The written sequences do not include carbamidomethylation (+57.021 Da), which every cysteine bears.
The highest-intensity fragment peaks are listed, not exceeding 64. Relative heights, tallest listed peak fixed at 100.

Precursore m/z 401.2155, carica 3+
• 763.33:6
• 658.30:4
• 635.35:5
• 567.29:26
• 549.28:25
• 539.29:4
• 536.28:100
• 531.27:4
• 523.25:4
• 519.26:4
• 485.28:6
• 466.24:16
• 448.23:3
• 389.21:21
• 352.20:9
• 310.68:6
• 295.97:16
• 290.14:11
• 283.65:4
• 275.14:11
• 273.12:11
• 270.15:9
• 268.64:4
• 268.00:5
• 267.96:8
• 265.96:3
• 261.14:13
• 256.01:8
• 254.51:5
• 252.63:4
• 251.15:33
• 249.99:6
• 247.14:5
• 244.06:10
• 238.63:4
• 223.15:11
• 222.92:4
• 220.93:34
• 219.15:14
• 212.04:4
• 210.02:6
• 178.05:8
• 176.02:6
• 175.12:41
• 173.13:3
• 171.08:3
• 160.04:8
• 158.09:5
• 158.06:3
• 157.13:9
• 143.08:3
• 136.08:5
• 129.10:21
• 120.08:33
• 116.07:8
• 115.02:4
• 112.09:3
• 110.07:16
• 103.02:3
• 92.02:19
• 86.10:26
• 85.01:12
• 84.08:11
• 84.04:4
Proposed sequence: HLTNTVFVDR
Match confidence: 99%
Modifications: none
Mass error: -0.4 ppm
Backbone bonds with an ion: 8 of 9
Peptide ends: one end was not made by the enzyme
Residues the ladder does not order: H1-L2
Peak assignments: 86.10: immonium L/I, 110.07: immonium H, 112.09: immonium R-NH3, 120.08: immonium F, 158.09: y1-NH3, 175.12: y1, 219.15: VF-CO internal, 223.15: a2, 247.14: VF internal, 251.15: b2, 268.64: y4 2+, 273.12: y2-NH3, 275.14: b5-H2O 2+, 290.14: y2, 352.20: b3, 389.21: y3, 448.23: b4-H2O, 466.24: b4, 519.26: y4-NH3, 536.28: y4, 539.29: a5, 549.28: b5-H2O, 567.29: b5, 635.35: y5

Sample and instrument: The study covers Homo sapiens and Mus musculus. Digestion enzyme: trypsin. Analysis was carried out on Q Exactive.